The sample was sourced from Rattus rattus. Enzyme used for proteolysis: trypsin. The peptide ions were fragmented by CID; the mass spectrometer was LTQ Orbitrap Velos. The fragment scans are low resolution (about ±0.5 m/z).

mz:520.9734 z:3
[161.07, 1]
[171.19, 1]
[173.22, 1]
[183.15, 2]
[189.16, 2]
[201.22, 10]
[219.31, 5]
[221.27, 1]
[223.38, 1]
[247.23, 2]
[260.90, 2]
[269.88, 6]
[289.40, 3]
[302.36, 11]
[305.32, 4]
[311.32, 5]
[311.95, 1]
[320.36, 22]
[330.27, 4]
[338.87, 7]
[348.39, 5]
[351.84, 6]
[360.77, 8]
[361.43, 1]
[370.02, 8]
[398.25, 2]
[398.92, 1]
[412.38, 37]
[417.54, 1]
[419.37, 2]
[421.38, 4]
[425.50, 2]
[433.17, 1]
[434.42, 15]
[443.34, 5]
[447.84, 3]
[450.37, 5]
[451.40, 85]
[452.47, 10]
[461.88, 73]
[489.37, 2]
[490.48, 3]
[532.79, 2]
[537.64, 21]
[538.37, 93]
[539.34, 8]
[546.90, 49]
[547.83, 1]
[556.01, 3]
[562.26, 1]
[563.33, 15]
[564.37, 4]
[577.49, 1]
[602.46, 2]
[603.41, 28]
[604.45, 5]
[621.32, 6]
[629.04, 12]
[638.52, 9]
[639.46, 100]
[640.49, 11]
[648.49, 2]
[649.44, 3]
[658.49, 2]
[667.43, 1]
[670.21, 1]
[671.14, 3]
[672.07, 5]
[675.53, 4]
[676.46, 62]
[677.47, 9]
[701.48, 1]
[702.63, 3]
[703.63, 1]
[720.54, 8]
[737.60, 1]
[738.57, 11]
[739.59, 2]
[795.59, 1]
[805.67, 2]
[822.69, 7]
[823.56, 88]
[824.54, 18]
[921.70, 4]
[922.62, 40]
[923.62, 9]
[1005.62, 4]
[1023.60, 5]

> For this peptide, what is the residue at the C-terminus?
Lysine, symbol K.

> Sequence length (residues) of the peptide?
8 residues long.

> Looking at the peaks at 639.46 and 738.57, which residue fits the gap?
The match is valine (V): gap 99.11, residue mass 99.07.

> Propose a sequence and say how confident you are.
[iTRAQ8plex]-EELFVTSK[iTRAQ8plex]
How sure: 99%

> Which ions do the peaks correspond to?
* 451.40 = y1
* 538.37 = y2
* 639.46 = y3
* 320.36 = y3^2+
* 738.57 = y4
* 370.02 = y4^2+
* 443.34 = y5^2+
* 563.33 = b2
* 676.46 = b3
* 823.56 = b4
* 412.38 = b4^2+
* 922.62 = b5
* 461.88 = b5^2+
* 1023.60 = b6
* 720.54 = y4-H2O
* 658.49 = b3-H2O
* 1005.62 = b6-H2O
* 546.90 = b7-H2O^2+
* 434.42 = b1 or y5-H2O^2+
* 452.47 = y1 isotope
* 539.34 = y2 isotope
* 640.49 = y3 isotope
* 677.47 = b3 isotope
* 739.59 = y4 isotope
* 824.54 = b4 isotope
* 923.62 = b5 isotope

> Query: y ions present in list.
y1, y2, y3, y4 and y5.

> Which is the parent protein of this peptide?
Aldo-keto reductase family 1 member A1 (Akr1a1, P51635, Rattus norvegicus), residues 73 to 80.

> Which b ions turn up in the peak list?
b2, b3, b4, b5 and b6.

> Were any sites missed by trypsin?
No site was missed.